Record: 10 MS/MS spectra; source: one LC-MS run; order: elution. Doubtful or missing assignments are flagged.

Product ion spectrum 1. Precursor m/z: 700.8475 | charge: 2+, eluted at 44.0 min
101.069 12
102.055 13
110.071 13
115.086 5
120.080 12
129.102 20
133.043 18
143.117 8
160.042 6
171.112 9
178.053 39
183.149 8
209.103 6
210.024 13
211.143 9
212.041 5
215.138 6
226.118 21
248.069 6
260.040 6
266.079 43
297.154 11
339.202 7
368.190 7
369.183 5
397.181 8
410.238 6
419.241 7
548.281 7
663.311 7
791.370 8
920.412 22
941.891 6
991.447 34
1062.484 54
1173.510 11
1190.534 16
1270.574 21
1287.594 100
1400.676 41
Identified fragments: y(3) +MRL = 419.241, y(4) +E = 548.281, y(5) +D = 663.311, y(6) +Q = 791.370, y(7) +E = 920.412, y(8) +A = 991.447, y(9) +A = 1062.484, y(10) +Q = 1190.534, y(11) +P = 1287.594, b(2) +LP = 211.143, b(3) +Q = 339.202, b(4) +A = 410.238, y(10)-NH3 = 1173.510, y(11)-NH3 = 1270.574, a(2) = 183.149, p = 1400.676, PQ internal = 226.118, PQA internal = 297.154, PQAA internal = 368.190, Imm-Q = 101.069, Imm-E = 102.055
Proposed sequence: LPQAAEQDEMRL
Confidence: 0.99

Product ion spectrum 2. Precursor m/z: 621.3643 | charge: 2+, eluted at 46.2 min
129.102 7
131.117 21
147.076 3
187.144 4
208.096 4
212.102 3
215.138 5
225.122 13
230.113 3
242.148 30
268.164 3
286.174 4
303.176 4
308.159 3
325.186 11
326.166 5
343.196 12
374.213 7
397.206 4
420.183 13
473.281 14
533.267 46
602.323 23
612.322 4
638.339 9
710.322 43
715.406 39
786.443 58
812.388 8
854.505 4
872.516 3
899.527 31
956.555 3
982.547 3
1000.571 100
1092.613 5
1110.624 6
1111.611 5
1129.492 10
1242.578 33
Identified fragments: y(1) +Q = 147.076, y(2) +R = 303.176, y(3) +A = 374.213, y(4) +V = 473.281, y(5) +E = 602.323, y(6) +L = 715.406, y(7) +A = 786.443, y(8) +L = 899.527, y(9) +T = 1000.571, b(2) +LQ = 242.148, b(3) +T = 343.196, y(10)-H2O = 1110.624, y(10)-NH3 = 1111.611, b(2)-NH3 = 225.122, b(3)-H2O = 325.186, b(3)-NH3 = 326.166, TL-CO internal = 187.144, QT-H2O internal = 212.102, TL internal = 215.138, QT internal = 230.113, TLA-H2O internal = 268.164, TLA internal = 286.174
Proposed sequence: LQTLALEVARQ
Confidence: 0.99

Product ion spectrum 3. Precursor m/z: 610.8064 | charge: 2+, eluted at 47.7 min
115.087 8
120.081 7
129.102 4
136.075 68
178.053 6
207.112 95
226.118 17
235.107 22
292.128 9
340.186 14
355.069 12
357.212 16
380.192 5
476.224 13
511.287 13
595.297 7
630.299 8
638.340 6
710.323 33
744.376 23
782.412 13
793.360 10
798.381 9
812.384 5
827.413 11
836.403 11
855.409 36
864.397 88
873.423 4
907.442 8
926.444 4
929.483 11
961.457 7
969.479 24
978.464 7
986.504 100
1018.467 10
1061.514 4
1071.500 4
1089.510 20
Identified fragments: y(3) +PQL = 357.212, y(5) +PG = 511.287, y(7) +RD = 782.412, y(8) +F = 929.483, y(9) +G = 986.504, b(2) +AY = 235.107, b(3) +G = 292.128, b(5) +FR = 595.297, b(6) +D = 710.323, b(8) +PG = 864.397, b(9) +P = 961.457, b(10) +Q = 1089.510, y(3)-NH3 = 340.186, y(9)-NH3 = 969.479, b(10)-H2O = 1071.500, a(2) = 207.112, a(8) = 836.403, a(10) = 1061.514, PQ internal = 226.118, PGPQ internal = 380.192, GFRD internal = 476.224, Imm-F = 120.081, Imm-Y = 136.075
Proposed sequence: AYGFRDPGPQL
Confidence: 0.99

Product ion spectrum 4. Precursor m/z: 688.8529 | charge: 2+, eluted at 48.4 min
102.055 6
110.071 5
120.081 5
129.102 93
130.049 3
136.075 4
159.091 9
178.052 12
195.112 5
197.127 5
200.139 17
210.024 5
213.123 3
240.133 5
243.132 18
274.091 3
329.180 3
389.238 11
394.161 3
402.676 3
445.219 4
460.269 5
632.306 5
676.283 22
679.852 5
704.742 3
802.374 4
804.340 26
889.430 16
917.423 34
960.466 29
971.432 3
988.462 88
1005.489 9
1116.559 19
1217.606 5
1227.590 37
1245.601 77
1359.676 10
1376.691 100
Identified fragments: y(3) +KEL = 389.238, y(4) +A = 460.269, b(5) = 676.283, b(6) +Q = 804.340, b(6) 2+ = 402.676, b(7) +L = 917.423, b(8) +A = 988.462, b(9) +K = 1116.559, b(10) +E = 1245.601, y(2)-H2O = 243.132, b(6)-NH3 2+ = 394.161, b(8)-NH3 = 971.432, b(10)-H2O = 1227.590, a(7) = 889.430, a(8) = 960.466, a(10) = 1217.606, p-H2O 2+ = 679.852, p = 1376.691, AK internal = 200.139, AKE internal = 329.180, Imm-E = 102.055, Imm-W = 159.091
Proposed sequence: WSRMDQLAKEL
Confidence: 0.98

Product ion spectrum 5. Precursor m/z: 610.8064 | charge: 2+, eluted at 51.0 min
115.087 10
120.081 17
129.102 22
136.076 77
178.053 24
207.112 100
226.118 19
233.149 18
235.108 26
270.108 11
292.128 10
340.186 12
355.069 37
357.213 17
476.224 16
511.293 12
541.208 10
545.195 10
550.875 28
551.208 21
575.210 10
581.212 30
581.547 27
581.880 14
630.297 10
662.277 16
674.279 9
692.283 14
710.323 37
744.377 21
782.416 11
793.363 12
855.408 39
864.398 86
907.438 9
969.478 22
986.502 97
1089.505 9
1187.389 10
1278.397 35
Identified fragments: y(3) +PQL = 357.213, y(7) = 782.416, y(9) +GF = 986.502, b(2) +AY = 235.108, b(3) +G = 292.128, b(6) +FRD = 710.323, b(8) +PG = 864.398, b(10) +PQ = 1089.505, y(3)-NH3 = 340.186, y(9)-NH3 = 969.478, a(2) = 207.112, PQ internal = 226.118, DPG internal = 270.108, GFRD internal = 476.224, Imm-F = 120.081, Imm-Y = 136.076
Proposed sequence: AYGFRDPGPQL
Confidence: 0.90

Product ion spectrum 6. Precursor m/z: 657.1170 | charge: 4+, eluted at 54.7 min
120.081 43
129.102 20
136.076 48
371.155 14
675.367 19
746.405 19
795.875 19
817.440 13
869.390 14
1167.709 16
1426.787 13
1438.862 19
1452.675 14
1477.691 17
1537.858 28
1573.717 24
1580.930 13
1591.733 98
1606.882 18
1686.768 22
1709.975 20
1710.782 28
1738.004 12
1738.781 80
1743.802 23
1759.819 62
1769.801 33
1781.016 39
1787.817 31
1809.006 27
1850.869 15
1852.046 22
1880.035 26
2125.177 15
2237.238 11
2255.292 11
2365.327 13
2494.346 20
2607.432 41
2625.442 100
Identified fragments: y(6) = 675.367, y(7) +A = 746.405, y(8) +A = 817.440, y(20) = 2255.292, b(4) = 371.155, b(13) = 1537.858, b(16) +SLA = 1809.006, b(17) +A = 1880.035, b(21) = 2237.238, b(22) +Q = 2365.327, b(23) +E = 2494.346, b(14)-H2O = 1606.882, a(16) = 1781.016, a(17) = 1852.046, p = 2625.442, Imm-F = 120.081
Proposed sequence: APSDPRLRQFLQKSLAAATGKQEL
Confidence: 0.90

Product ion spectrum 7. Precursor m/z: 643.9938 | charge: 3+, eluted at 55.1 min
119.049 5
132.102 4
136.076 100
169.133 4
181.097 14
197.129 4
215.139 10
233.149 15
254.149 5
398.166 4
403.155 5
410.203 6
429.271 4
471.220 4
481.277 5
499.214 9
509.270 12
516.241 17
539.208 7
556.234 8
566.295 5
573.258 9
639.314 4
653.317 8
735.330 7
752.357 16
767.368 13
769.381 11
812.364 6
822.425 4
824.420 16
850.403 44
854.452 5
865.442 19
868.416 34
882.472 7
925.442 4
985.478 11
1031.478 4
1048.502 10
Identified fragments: y(1) +Y-(-0.98) = 181.097, y(6) = 639.314, y(10) = 1048.502, b(4) = 403.155, b(5) +L = 516.241, b(6) +G = 573.258, b(8) +PV = 769.381, b(9) +L = 882.472, y(7)-H2O = 735.330, y(10)-NH3 = 1031.478, b(5)-NH3 = 499.214, b(6)-NH3 = 556.234, b(8)-NH3 = 752.357, b(9)-NH3 = 865.442, PV-CO internal = 169.133, PV internal = 197.129, GPV internal = 254.149, PPTN internal = 410.203, PPTNV internal = 509.270, PPTNVG internal = 566.295, Imm-Y = 136.076
Proposed sequence: SSNNLGPVLPPTNVGSNTY-(-0.98)
Confidence: 0.90

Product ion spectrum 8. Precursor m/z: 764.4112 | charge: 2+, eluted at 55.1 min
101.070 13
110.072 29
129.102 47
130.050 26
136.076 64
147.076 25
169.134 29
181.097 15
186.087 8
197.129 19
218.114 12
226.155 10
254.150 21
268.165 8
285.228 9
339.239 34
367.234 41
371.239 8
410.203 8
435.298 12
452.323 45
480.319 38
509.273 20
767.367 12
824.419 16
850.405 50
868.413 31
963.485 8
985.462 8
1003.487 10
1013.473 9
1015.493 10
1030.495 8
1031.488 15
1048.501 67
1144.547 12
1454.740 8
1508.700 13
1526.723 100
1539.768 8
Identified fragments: y(1) +Y-(-0.98) = 181.097, y(10) = 1048.501, b(3) +LGP = 268.165, b(4) +V = 367.234, b(5) +L = 480.319, y(10)-H2O = 1030.495, y(10)-NH3 = 1031.488, a(4) = 339.239, a(5) = 452.323, GPV internal = 254.150, PPTN internal = 410.203, PPTNV internal = 509.273, Imm-Y = 136.076
Proposed sequence: LGPVLPPTNVGSNTY-(-0.98)
Confidence: 0.90

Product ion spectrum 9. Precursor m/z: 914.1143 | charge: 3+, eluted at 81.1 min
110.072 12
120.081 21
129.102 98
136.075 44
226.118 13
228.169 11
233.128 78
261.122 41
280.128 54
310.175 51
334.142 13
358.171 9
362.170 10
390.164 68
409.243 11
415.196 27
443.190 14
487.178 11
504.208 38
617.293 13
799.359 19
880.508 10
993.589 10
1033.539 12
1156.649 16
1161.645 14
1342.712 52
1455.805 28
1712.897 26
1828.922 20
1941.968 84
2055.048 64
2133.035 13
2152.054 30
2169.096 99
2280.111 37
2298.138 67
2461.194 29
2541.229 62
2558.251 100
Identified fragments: y(2) +KY = 310.175, y(3) +V = 409.243, y(7) = 880.508, y(8) +L = 993.589, y(9) +Y = 1156.649, y(11) +GE = 1342.712, y(12) +L = 1455.805, y(14) +QE = 1712.897, y(16) +ND = 1941.968, y(17) +L = 2055.048, y(18) +N = 2169.096, y(19) +E = 2298.138, y(20) +Y = 2461.194, y(21) +P = 2558.251, b(3) +(-17.03)-QAP = 280.128, b(4) +Y = 443.190, b(7) +ENL = 799.359, y(18)-NH3 = 2152.054, y(19)-H2O = 2280.111, b(22)-H2O = 2541.229, a(4) = 415.196, VK internal = 228.169, PY-CO internal = 233.128, PY internal = 261.122, PYE internal = 390.164, NDQE internal = 487.178, PYEN internal = 504.208, PYENL internal = 617.293, Imm-Y = 136.075
Proposed sequence: (-17.03)-QAPYENLNDQELGEYLARMLVKY
Confidence: 0.99

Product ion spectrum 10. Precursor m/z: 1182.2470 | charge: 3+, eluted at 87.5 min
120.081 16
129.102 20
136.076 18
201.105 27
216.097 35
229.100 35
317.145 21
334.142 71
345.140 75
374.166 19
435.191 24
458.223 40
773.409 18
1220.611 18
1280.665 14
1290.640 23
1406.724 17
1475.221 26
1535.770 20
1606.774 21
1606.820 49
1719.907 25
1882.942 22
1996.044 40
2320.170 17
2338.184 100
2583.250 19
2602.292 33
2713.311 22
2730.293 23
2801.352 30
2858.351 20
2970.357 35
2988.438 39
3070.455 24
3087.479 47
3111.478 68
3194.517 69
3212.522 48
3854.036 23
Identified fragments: no assignments
Proposed sequence: unknown

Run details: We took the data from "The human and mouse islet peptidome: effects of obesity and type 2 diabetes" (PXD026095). Species in the dataset: Homo sapiens and Mus musculus. The analysis was done without digesting the sample with a protease. MS used: Q Exactive.